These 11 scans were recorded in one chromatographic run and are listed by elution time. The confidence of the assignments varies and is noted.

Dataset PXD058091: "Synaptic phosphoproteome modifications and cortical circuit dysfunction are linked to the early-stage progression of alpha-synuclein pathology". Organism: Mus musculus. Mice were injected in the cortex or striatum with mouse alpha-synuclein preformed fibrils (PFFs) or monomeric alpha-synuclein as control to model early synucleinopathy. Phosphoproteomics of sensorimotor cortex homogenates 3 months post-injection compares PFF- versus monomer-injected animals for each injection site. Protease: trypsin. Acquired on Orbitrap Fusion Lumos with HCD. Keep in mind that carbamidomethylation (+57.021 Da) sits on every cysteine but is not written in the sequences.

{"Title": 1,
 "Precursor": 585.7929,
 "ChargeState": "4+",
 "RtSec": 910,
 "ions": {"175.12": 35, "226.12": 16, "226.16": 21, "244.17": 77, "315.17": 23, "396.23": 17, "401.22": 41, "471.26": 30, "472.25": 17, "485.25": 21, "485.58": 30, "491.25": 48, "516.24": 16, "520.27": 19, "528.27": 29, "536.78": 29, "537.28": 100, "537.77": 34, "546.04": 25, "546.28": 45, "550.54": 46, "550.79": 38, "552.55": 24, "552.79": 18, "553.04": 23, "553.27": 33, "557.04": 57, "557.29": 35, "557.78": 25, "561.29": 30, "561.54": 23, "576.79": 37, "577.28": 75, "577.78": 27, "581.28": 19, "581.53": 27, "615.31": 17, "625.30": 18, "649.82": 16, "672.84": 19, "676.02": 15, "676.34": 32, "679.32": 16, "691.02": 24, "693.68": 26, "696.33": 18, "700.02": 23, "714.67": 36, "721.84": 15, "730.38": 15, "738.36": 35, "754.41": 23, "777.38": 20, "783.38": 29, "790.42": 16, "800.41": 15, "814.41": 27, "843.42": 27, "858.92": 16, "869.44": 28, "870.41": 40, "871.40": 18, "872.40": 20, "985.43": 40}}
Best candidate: no peptide assigned
Measured neutral mass: 2339.142 Da

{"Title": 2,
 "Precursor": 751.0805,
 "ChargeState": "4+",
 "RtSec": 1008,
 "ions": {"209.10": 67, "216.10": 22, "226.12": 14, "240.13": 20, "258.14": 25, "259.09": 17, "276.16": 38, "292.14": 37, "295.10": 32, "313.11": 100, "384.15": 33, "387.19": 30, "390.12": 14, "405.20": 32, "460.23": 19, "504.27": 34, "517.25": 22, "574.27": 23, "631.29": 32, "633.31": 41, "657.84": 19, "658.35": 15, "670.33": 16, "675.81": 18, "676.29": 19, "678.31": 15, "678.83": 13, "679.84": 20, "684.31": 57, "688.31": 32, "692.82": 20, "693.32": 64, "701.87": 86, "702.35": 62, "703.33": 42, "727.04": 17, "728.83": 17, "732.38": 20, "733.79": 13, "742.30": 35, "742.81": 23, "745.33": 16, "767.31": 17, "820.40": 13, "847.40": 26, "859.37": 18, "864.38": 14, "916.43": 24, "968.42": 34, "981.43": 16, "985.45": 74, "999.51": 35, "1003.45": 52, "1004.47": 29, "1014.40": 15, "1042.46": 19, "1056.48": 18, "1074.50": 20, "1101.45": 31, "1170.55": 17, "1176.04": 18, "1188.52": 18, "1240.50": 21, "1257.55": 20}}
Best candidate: AHT(ph)PTPGIYM(ox)GRPTHSGGGGGGGGGGGGGGGGGGR
Match probability: 85%
Not ruled out: another sequence or form, probability 15%
Elemental formula: C117H182N45O45PS
Precursor mass error: +4.5 ppm
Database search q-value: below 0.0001
Measured neutral mass: 3000.293 Da
What each peak is: 209.10 b2 | 292.14 b3-H3PO4 | 742.30 b7 | 688.31 y10 | 631.29 y9 | 574.27 y8 | 517.25 y7 | 460.23 y6 | 859.37 y13 | 745.33 y11 | 390.12 b3

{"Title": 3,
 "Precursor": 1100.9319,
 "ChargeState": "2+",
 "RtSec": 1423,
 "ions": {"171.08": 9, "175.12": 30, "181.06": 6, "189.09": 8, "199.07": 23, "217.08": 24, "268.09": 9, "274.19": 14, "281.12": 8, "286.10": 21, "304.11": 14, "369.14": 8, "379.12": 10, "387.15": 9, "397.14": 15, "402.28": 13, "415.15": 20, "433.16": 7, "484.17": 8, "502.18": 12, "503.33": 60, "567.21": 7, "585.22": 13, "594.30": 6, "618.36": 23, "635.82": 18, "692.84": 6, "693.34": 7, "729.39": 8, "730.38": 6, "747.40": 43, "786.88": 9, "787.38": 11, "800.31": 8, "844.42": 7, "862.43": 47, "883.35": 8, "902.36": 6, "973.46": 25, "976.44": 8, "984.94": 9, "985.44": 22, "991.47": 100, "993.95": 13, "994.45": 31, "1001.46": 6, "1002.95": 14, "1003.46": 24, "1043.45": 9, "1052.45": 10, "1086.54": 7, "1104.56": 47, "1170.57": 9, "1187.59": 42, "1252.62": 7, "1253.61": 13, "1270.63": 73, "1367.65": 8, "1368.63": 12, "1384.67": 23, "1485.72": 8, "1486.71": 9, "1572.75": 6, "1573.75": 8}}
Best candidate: ESSES(ph)TNTT(ph)IEDEDTKVR
Match probability: 45%
Not ruled out: ESSEST(ph)NTT(ph)IEDEDTKVR, probability 35%; ESSESTNT(ph)T(ph)IEDEDTKVR, probability 15%
The peaks do not settle the modification site.
Measured neutral mass: 2199.849 Da
What each peak is, assuming the first: 991.47 y8 | 503.33 y4 | 1104.56 y9 | 862.43 y7 | 747.40 y6 | 1187.59 y10-H3PO4 | 175.12 y1 | 973.46 y8-H2O | 217.08 b2 | 618.36 y5 | 199.07 b2-H2O | 286.10 b3-H2O | 415.15 b4-H2O | 274.19 y2 | 304.11 b3 | 402.28 y3 | 502.18 b5-H3PO4 | 729.39 y6-H2O | 189.09 a2 | 844.42 y7-H2O | 433.16 b4 | 1086.54 y9-H2O | 594.30 y10-H3PO4²⁺

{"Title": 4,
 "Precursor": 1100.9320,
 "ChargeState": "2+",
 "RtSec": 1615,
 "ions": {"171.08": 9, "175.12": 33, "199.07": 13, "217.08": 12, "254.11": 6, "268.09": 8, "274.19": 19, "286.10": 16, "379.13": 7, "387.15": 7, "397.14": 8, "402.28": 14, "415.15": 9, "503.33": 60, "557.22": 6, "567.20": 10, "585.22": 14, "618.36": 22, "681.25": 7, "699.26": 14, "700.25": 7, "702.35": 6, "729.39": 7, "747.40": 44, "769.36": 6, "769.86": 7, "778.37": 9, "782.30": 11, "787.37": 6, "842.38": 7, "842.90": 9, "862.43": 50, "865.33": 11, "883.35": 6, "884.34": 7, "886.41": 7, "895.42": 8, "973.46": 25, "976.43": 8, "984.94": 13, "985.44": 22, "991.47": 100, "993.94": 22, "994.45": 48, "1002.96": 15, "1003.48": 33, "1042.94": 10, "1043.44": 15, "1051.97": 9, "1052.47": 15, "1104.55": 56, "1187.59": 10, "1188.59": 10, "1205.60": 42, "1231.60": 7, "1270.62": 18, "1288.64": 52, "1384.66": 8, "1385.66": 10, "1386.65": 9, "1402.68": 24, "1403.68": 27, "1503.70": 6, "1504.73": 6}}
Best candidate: ESS(ph)ESTNT(ph)TIEDEDTKVR
Match probability: 35%
Not ruled out: ESSES(ph)TNT(ph)TIEDEDTKVR, probability 35%; ESS(ph)ESTNTT(ph)IEDEDTKVR, probability 5%; ESSES(ph)TNTT(ph)IEDEDTKVR, probability 5%; another sequence or form, probability 20%
The peaks do not settle the modification site.
Measured neutral mass: 2199.849 Da
What each peak is, assuming the first: 991.47 y8 | 503.33 y4 | 1104.55 y9 | 1288.64 y11-H3PO4 | 862.43 y7 | 747.40 y6 | 1205.60 y10 | 175.12 y1 | 1403.68 y12-H3PO4 M+1 | 973.46 y8-H2O | 1402.68 y12-H3PO4 | 618.36 y5 | 274.19 y2 | 286.10 b3-H3PO4 | 402.28 y3 | 199.07 b2-H2O | 217.08 b2 | 1188.59 y10-H2O M+1 | 1187.59 y10-H2O | 415.15 b4-H3PO4 | 729.39 y6-H2O

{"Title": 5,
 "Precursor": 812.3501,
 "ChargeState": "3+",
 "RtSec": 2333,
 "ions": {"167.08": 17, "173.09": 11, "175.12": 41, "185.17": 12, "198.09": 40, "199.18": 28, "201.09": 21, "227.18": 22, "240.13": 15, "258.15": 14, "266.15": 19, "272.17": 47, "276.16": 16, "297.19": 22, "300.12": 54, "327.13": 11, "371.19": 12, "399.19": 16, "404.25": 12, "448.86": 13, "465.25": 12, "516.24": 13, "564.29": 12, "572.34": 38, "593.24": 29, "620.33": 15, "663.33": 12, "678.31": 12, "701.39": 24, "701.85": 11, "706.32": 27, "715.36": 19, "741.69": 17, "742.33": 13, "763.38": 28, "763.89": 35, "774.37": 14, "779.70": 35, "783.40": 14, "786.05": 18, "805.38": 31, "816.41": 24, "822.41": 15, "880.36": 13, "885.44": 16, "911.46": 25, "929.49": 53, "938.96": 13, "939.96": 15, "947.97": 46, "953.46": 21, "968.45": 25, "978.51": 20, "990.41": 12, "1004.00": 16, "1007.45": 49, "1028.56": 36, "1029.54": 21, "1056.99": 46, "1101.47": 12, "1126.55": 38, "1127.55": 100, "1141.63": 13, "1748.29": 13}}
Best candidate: GSAEGS(ph)S(ph)DEEGKLVIDEPAKEK
Match probability: 55%
Not ruled out: GS(ph)AEGS(ph)SDEEGKLVIDEPAKEK, probability 20%; GS(ph)AEGSS(ph)DEEGKLVIDEPAKEK, probability 15%
The peaks do not settle the modification site.
Measured neutral mass: 2434.028 Da
What each peak is, assuming the first: 929.49 y8 | 198.09 b3-H2O | 572.34 y5 | 1028.56 y9 | 968.45 y17-H3PO4²⁺ | 701.39 y6 | 816.41 y7 | 297.19 internal PAK | 276.16 y2 | 258.15 y2-H2O | 465.25 y8²⁺ | 1101.47 y19-H2O²⁺ | 404.25 y3 | 327.13 b4-H2O

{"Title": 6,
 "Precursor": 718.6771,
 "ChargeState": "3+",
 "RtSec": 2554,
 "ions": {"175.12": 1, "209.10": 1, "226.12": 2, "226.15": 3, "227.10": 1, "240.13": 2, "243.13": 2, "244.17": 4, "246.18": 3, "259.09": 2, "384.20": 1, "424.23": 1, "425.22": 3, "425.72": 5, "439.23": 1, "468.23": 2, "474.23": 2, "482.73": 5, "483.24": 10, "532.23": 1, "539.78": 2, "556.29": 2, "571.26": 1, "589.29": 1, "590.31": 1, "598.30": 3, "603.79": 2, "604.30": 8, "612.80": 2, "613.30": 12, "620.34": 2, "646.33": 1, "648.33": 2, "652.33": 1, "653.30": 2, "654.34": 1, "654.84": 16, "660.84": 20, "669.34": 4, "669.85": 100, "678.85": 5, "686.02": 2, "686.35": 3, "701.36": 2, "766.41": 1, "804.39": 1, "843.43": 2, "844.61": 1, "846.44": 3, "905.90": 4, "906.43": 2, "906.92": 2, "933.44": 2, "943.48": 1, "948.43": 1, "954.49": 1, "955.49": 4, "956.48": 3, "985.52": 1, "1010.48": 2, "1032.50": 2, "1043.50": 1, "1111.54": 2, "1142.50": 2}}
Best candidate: S(ph)PSRPLPEVTDEYKNDVK
Match probability: 75%
Not ruled out: SPS(ph)RPLPEVTDEYKNDVK, probability 10%
The peaks do not settle the modification site.
Measured neutral mass: 2153.009 Da
What each peak is, assuming the first: 955.49 b17-H3PO4²⁺ | 846.44 b8-H3PO4 | 686.35 precursor-H3PO4³⁺ M+1 | 246.18 y2 | 1111.54 y9 | 620.34 b6-H3PO4 | 686.02 precursor-H3PO4³⁺ | 1010.48 y8 | 766.41 y6 | 1043.50 b9 | 439.23 y7-H2O²⁺

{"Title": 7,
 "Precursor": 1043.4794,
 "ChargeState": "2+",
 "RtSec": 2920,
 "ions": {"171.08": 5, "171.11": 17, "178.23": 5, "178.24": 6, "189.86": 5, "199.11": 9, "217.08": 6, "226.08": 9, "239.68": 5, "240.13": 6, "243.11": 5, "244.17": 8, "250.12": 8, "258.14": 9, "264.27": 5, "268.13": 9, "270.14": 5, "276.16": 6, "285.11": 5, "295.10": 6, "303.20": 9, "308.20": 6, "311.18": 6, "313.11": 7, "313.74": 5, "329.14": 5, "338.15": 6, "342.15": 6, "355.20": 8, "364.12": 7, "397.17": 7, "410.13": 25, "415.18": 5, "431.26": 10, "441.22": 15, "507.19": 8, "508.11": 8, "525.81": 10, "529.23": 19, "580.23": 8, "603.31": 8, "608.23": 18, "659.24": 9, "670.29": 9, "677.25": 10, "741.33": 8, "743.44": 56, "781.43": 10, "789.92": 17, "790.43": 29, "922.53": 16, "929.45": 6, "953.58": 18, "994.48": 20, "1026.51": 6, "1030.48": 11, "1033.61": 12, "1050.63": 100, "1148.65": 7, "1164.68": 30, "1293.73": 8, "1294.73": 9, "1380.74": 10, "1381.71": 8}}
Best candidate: (pyro)-QNS(ph)DPTSENPPLPTRIEK
Match probability: 98%
Elemental formula: C85H137N24O35P
Precursor mass error: +1.3 ppm
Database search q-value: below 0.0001
Measured neutral mass: 2084.944 Da
What each peak is: 1050.63 y9 | 743.44 y6 | 1164.68 y10 | 790.43 y14²⁺ M+1 | 410.13 b4-H3PO4 | 994.48 precursor-H3PO4²⁺ | 529.23 internal PTSEN | 953.58 y8 | 608.23 b6-H3PO4 | 171.11 internal PT-CO | 789.92 y14²⁺ | 1033.61 y9-NH3 | 1380.74 y12 | 525.81 y9²⁺ | 1294.73 y11 M+1 | 258.14 y2-H2O | 226.08 b2 | 199.11 internal PT | 507.19 b5-H3PO4 | 1293.73 y11 | 508.11 b4 | 308.20 internal PPL | 295.10 b3-H3PO4 | 276.16 y2 | 217.08 internal SE | 415.18 internal PTSE

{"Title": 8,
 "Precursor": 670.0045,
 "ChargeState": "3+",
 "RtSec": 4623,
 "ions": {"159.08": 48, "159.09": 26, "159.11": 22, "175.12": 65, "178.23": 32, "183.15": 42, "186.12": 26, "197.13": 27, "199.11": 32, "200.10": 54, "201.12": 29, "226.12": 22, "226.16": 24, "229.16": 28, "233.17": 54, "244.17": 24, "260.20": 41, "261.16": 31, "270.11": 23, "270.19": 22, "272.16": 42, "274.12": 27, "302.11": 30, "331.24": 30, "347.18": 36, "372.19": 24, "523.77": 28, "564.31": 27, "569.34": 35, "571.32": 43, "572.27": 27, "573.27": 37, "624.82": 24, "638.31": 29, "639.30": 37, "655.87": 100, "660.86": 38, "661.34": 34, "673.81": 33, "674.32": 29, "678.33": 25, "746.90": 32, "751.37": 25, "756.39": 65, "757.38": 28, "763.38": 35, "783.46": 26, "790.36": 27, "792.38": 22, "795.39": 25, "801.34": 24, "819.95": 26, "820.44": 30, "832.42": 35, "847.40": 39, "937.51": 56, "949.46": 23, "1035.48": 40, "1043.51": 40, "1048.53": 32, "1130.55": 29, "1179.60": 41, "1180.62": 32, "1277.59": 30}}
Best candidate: SALFAQINQGES(ph)ITHALK
Match probability: 90%
Elemental formula: C85H139N24O30P
Precursor mass error: +4.5 ppm
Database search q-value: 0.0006
Measured neutral mass: 2006.992 Da
What each peak is: 937.51 y9-H3PO4 | 159.08 b2 | 272.16 b3 | 260.20 y2 | 1179.60 y11-H3PO4 | 1035.48 y9 | 573.27 y10-H2O²⁺ | 639.30 y11²⁺ | 347.18 internal FAQ | 569.34 y5 | 331.24 y3 | 1277.59 y11 | 819.95 y15-H3PO4²⁺ | 751.37 y13-NH3²⁺ | 795.39 y14²⁺ | 244.17 a3

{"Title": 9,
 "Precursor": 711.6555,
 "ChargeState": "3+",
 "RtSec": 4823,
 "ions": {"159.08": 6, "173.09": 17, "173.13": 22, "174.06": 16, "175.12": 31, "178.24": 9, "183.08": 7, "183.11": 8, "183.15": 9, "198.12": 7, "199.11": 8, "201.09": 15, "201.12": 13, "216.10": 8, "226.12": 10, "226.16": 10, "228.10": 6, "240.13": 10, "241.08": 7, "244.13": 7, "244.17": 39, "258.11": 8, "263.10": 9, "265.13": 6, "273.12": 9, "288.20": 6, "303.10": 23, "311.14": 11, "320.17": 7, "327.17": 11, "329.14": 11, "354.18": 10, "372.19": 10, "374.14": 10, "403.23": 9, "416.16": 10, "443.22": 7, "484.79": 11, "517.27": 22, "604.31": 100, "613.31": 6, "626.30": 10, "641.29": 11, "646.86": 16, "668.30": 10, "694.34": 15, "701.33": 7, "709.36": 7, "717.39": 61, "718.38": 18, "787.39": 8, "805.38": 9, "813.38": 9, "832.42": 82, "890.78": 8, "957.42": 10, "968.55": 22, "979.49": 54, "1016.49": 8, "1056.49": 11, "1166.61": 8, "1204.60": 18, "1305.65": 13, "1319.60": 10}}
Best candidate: GTGGVDTAATGS(ph)VFDISNLDR
Match probability: 85%
Not ruled out: GTGGVDTAAT(ph)GSVFDISNLDR, probability 10%
The peaks do not settle the modification site.
Elemental formula: C85H138N25O37P
Precursor mass error: +1.1 ppm
Measured neutral mass: 2131.945 Da
What each peak is, assuming the first: 604.31 y5 | 832.42 y7 | 717.39 y6 | 979.49 y8 | 175.12 y1 | 173.13 internal IS-CO | 517.27 y4 | 1204.60 y11-H3PO4 | 173.09 internal TA | 1305.65 y12-H3PO4 | 201.12 internal IS | 1056.49 b13-H3PO4 | 329.14 internal GGVD | 641.29 b8-H2O | 226.12 internal TAA-H2O | 957.42 b12-H3PO4 | 372.19 b5 | 354.18 b5-H2O | 403.23 y3 | 273.12 b4 | 813.38 b10-H2O | 263.10 internal FD | 183.11 internal IS-H2O | 216.10 b3 | 244.13 internal TAA | 159.08 b2

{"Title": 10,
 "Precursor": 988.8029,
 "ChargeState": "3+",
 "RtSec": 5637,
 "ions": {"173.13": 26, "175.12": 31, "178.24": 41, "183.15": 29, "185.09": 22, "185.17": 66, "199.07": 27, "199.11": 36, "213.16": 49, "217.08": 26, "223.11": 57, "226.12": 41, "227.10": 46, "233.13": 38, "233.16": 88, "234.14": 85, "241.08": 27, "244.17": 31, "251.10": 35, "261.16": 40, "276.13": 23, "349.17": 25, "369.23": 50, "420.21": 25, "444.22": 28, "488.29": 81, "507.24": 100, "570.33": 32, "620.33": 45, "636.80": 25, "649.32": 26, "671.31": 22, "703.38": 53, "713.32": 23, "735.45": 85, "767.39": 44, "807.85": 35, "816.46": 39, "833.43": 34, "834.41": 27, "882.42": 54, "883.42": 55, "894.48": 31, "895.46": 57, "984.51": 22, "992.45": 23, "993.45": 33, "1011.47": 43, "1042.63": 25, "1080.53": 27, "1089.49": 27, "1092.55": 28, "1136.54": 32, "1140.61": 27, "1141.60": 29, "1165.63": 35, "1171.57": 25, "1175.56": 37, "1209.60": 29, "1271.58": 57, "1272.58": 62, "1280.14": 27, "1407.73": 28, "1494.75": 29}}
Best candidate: VLSPLRS(ph)PPLLGSES(ph)PYEDFLSADSK
Match probability: 35%
Not ruled out: VLS(ph)PLRSPPLLGSES(ph)PYEDFLSADSK, probability 35%; VLSPLRS(ph)PPLLGS(ph)ESPYEDFLSADSK, probability 10%; VLS(ph)PLRSPPLLGS(ph)ESPYEDFLSADSK, probability 10%
The peaks do not settle the modification site.
Measured neutral mass: 2963.387 Da
What each peak is, assuming the first: 507.24 y5 | 735.45 b7-H3PO4 | 234.14 y2 | 185.17 a2 | 1272.58 y11 M+1 | 1271.58 y11 | 883.42 y8 M+1 | 882.42 y8 | 213.16 b2 | 620.33 y6 | 767.39 y7 | 1011.47 y9 | 833.43 b7 | 993.45 y9-H2O | 1140.61 b10 | 349.17 y3 | 420.21 y4 | 1042.63 b10-H3PO4

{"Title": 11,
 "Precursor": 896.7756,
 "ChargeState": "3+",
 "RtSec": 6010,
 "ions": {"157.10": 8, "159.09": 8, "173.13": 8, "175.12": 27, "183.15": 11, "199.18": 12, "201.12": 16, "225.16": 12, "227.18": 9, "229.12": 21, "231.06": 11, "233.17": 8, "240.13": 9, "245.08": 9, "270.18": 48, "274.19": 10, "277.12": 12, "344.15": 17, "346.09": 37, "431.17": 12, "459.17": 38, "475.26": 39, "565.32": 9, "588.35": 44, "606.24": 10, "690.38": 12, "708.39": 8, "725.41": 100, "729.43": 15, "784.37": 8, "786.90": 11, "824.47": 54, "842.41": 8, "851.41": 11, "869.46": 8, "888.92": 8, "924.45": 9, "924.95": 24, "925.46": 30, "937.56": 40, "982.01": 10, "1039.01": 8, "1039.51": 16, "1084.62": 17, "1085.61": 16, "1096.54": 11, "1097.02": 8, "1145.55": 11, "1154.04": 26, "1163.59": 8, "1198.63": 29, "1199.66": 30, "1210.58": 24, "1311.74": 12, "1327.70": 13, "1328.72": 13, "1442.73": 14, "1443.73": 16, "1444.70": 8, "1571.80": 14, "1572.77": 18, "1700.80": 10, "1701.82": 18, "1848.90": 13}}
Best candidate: VGIIDDDIFEEDENFLVHLSNVR
Match probability: 99%
Elemental formula: C119H182N30O41
Precursor mass error: -1.1 ppm
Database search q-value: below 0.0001
Measured neutral mass: 2687.305 Da
What each peak is: 725.41 y6 | 824.47 y7 | 270.18 b3 | 588.35 y5 | 937.56 y8 | 475.26 y4 | 459.17 internal IDDD | 346.09 internal DDD | 175.12 y1 | 229.12 internal ID | 1701.82 y14 M+1 | 1084.62 y9 | 344.15 internal IDD | 1443.73 y12 M+1 | 201.12 internal LS | 1571.80 y13 | 1442.73 y12 | 1327.70 y11 | 199.18 internal II-CO | 277.12 internal FE | 231.06 internal DD | 1700.80 y14 | 274.19 y2 | 924.45 y15²⁺ | 245.08 internal ED | 227.18 internal II | 842.41 y14-NH3²⁺ | 173.13 internal LS-CO | 157.10 b2 | 708.39 y6-NH3